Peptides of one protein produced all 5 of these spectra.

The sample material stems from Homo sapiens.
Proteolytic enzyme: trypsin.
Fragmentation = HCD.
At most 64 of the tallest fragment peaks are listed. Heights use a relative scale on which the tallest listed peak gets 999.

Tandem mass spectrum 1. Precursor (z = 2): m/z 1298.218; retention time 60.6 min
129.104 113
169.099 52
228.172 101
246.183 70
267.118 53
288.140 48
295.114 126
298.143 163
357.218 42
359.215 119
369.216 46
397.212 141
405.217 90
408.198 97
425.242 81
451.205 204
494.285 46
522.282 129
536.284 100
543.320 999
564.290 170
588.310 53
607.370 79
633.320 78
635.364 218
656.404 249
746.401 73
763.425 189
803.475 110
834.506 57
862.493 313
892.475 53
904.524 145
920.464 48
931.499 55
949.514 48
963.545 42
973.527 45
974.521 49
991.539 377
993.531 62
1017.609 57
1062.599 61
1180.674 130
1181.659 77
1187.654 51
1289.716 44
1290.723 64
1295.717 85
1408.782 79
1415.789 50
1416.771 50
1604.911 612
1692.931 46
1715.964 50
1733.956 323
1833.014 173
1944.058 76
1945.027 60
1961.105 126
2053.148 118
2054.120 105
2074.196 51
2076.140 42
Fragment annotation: {"y2": 246.183, "y5": 543.320, "y6": 656.404, "y7": 803.475, "y8": 904.524, "y9": 1017.609, "y10": 1180.674, "y12": 1408.782, "y14": 1604.911, "y15": 1733.956, "y16": 1833.014, "b2": 228.172, "b3": 359.215, "b4": 522.282, "b5": 635.364, "b6": 763.425, "b7": 862.493, "b8": 991.539, "b10": 1187.654, "y1-H2O": 129.104, "y3-H2O": 357.218, "y17-NH3": 1944.058, "b6-NH3": 746.401, "b8-H2O": 973.527, "b8-NH3": 974.521, "a4": 494.285, "a5": 607.370, "a8": 963.545, "parent-NH3²⁺": 1289.716, "internal PA": 169.099, "internal MY-CO": 267.118, "internal MY": 295.114, "internal PAE": 298.143, "internal PAEV": 397.212, "internal YIQ": 405.217, "internal MYI": 408.198, "internal VEPV": 425.242, "internal PVLDY": 588.310}
Hits:
#1 VKMYIQVEPVLDYLTFLPAEVK, 0.99

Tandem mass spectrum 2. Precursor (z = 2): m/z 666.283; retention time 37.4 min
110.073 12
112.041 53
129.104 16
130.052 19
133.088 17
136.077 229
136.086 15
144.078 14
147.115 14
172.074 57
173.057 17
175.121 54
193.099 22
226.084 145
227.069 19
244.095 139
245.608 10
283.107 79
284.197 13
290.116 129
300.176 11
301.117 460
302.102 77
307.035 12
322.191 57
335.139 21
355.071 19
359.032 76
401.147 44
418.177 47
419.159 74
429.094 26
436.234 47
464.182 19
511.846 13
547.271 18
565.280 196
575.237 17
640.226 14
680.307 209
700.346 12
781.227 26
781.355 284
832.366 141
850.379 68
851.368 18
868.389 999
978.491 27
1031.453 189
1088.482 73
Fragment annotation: {"y1": 175.121, "y2": 322.191, "y3": 436.234, "y4": 565.280, "y5": 680.307, "y6": 781.355, "y7": 868.389, "y8": 1031.453, "y9": 1088.482, "b1": 130.052, "b2": 244.095, "b3": 301.117, "b4": 464.182, "y4-H2O": 547.271, "y7-H2O": 850.379, "y7-NH3": 851.368, "b2-H2O": 226.084, "b2-NH3": 227.069, "b3-H2O": 283.107, "internal NG-CO": 144.078, "internal NG": 172.074, "internal NGY": 335.139, "Y immonium": 136.077}
Hits:
#1 (ac)-SNGYSTDENFR, 0.99

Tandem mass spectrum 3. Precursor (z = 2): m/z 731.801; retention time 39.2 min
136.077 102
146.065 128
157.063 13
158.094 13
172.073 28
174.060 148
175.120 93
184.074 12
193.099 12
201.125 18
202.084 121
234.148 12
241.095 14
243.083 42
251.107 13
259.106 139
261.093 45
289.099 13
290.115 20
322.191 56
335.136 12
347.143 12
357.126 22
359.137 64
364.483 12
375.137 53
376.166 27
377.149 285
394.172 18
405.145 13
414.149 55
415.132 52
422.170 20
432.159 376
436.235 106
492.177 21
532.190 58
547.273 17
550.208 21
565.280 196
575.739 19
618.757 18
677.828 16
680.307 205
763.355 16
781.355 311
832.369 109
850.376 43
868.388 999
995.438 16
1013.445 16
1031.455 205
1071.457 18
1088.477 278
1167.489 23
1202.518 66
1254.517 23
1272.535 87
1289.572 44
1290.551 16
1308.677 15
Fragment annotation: {"y1": 175.120, "y2": 322.191, "y3": 436.235, "y4": 565.280, "y5": 680.307, "y6": 781.355, "y7": 868.388, "y8": 1031.455, "y9": 1088.477, "y10": 1202.518, "b1": 174.060, "b2": 261.093, "b3": 375.137, "b4": 432.159, "y1-NH3": 158.094, "y4-H2O": 547.273, "y7-H2O": 850.376, "y8-H2O": 1013.445, "y9-NH3": 1071.457, "y11-NH3": 1272.535, "b2-H2O": 243.083, "b3-H2O": 357.126, "b4-H2O": 414.149, "b4-NH3": 415.132, "a1": 146.065, "a3": 347.143, "internal NG": 172.073, "internal SN-H2O": 184.074, "internal SN": 202.084, "internal SNG-H2O": 241.095, "internal YS": 251.107, "internal SNG": 259.106, "internal NGY": 335.136, "internal SNGY": 422.170, "Y immonium": 136.077}
Hits:
#1 (ac)-MSNGYSTDENFR, 0.99

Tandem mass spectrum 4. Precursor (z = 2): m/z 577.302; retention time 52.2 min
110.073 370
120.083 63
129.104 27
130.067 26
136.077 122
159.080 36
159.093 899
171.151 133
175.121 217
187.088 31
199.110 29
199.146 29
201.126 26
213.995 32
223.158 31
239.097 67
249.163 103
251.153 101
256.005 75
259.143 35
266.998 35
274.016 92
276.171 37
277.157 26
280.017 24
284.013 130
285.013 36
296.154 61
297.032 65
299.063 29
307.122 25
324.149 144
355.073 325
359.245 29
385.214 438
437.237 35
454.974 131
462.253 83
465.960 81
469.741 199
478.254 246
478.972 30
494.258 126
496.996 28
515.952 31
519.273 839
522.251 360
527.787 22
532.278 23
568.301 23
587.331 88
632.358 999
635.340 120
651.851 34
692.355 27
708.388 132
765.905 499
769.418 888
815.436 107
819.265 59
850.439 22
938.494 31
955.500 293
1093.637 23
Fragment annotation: {"y1": 175.121, "y2": 276.171, "y3": 462.253, "y4": 519.273, "y5": 632.358, "y6": 769.418, "y6²⁺": 385.214, "y7": 955.500, "y7²⁺": 478.254, "y8²⁺": 527.787, "b2": 199.110, "b4": 522.251, "b5": 635.340, "b6": 692.355, "y2-NH3": 259.143, "y7-NH3²⁺": 469.741, "a4": 494.258, "parent-H2O²⁺": 568.301, "internal HL-CO": 223.158, "internal HL": 251.153, "internal WH-CO": 296.154, "internal WH": 324.149, "internal WHL": 437.237, "H immonium": 110.073, "W immonium": 159.093}
Hits:
#1 (ac)-GVWHLGWTR, 0.99

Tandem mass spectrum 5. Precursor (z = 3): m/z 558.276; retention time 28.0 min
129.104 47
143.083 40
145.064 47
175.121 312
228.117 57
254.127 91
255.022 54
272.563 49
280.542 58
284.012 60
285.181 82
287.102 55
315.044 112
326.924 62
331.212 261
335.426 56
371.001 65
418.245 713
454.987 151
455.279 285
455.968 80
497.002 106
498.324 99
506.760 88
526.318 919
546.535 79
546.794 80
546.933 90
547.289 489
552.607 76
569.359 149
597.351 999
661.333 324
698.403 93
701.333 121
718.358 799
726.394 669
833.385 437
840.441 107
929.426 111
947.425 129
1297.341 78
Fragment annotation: {"y1": 175.121, "y3": 331.212, "y4": 418.245, "y5": 547.289, "y6": 661.333, "y7": 718.358, "y8": 833.385, "y9": 947.425, "b4": 455.279, "b5": 526.318, "b6": 597.351, "b7": 726.394, "b8": 840.441, "y7-NH3": 701.333, "y9-H2O": 929.426, "b2-NH3": 254.127, "a5": 498.324, "a6": 569.359, "a7": 698.403, "parent-NH3³⁺": 552.607, "internal AA": 143.083, "internal SG": 145.064, "internal NN(deam)G": 287.102}
Hits:
#1 NRIAAAENN(deam)GNESGVR, 0.99

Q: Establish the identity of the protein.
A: Interferon-induced helicase C domain-containing protein 1 (IFIH1, Q9BYX4).

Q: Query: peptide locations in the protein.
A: MSNGYSTDENFR (1-12), SNGYSTDENFR (2-12), VKMYIQVEPVLDYLTFLPAEVK (22-43), GVWHLGWTR (69-77), NRIAAAENNGNESGVR (150-165).

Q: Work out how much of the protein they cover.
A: 6%, that is 59 of 1025 residues.